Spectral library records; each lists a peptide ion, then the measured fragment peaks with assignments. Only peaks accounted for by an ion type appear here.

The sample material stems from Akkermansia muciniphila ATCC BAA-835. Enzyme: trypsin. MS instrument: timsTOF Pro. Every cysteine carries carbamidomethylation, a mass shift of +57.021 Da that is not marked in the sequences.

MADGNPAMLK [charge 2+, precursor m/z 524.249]
Masse 916.449, Int. 81.8 = y9
Masse 845.413, Int. 100.0 = y8
Masse 730.390, Int. 41.2 = y7
Masse 673.360, Int. 11.8 = y6
Masse 657.269, Int. 8.5 = b7
Masse 586.223, Int. 10.8 = b6
Masse 559.324, Int. 71.9 = y5
Masse 515.254, Int. 13.7 = precursor-H2O^2
Masse 489.173, Int. 11.4 = b5
Masse 318.109, Int. 10.8 = b3
Masse 280.166, Int. 5.9 = y5^2
Masse 203.084, Int. 10.6 = b2
Conf.: firm, 99%

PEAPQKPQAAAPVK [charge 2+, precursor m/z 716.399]
Masse 1334.733, Int. 40.0 = y13
Masse 1134.667, Int. 23.4 = y11
Masse 909.551, Int. 27.2 = y9
Masse 781.455, Int. 80.6 = y8
Masse 667.868, Int. 17.3 = y13^2
Masse 651.336, Int. 22.8 = b6
Masse 603.853, Int. 100.0 = y12^2+i
Masse 603.348, Int. 86.7 = y12^2
Masse 593.812, Int. 20.4 = b12^2
Masse 523.244, Int. 29.9 = b5
Masse 414.271, Int. 19.3 = y4
Masse 343.231, Int. 65.3 = y3
Masse 298.135, Int. 19.8 = b3
Conf.: firm, 99%